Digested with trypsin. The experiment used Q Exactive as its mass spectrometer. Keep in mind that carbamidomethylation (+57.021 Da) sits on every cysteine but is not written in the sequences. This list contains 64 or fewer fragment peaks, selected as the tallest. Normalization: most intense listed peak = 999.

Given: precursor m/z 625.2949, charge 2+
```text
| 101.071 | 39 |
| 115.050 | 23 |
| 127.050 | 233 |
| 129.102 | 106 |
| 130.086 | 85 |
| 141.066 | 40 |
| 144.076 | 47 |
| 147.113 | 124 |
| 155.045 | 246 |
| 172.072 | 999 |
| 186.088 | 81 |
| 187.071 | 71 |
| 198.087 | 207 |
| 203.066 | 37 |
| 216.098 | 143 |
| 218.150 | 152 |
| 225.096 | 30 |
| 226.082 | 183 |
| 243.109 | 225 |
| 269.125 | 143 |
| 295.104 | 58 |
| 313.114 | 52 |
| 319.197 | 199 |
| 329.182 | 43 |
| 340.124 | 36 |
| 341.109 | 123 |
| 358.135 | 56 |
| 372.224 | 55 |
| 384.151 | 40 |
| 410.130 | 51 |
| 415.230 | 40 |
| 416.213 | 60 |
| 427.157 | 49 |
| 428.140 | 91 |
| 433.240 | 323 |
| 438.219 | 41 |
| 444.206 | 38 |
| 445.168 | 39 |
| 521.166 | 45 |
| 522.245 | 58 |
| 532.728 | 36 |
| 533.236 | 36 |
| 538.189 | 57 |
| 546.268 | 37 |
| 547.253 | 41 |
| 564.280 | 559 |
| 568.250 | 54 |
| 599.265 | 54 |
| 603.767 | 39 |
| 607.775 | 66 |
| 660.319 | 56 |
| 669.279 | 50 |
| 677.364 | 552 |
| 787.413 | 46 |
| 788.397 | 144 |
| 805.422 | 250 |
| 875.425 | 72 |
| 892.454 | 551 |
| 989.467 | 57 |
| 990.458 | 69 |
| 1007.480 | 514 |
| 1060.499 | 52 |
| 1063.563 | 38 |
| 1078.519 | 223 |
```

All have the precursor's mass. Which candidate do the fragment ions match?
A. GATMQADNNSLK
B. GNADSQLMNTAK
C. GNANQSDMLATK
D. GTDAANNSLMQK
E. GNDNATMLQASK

Selected: B, GNADSQLMNTAK.

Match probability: 99%
Peak assignments: 101.071 (imm(Q)); 129.102 (y1-H2O+); 130.086 (y1-NH3+); 144.076 (a2+); 147.113 (y1+); 155.045 (b2-NH3+); 172.072 (b2+); 186.088 (internal-NA); 187.071 (internal-AD); 198.087 (internal-SQ-H2O); 203.066 (internal-DS); 216.098 (internal-SQ); 218.150 (y2+); 225.096 (b3-H2O+); 226.082 (b3-NH3+); 243.109 (b3+); 319.197 (y3+); 329.182 (internal-SQL); 340.124 (b4-H2O+); 341.109 (b4-NH3+); 358.135 (b4+); 415.230 (y4-H2O+); 416.213 (y4-NH3+); 427.157 (b5-H2O+); 428.140 (b5-NH3+); 433.240 (y4+); 438.219 (y8-NH3++); 444.206 (internal-DSQL); 445.168 (b5+); 546.268 (y5-H2O+); 547.253 (y5-NH3+); 564.280 (y5+); 669.279 (b7-NH3+); 677.364 (y6+); 787.413 (y7-H2O+); 788.397 (y7-NH3+); 805.422 (y7+); 875.425 (y8-NH3+); 892.454 (y8+); 989.467 (y9-H2O+); 990.458 (y9-NH3+); 1007.480 (y9+); 1060.499 (y10-H2O+); 1078.519 (y10+)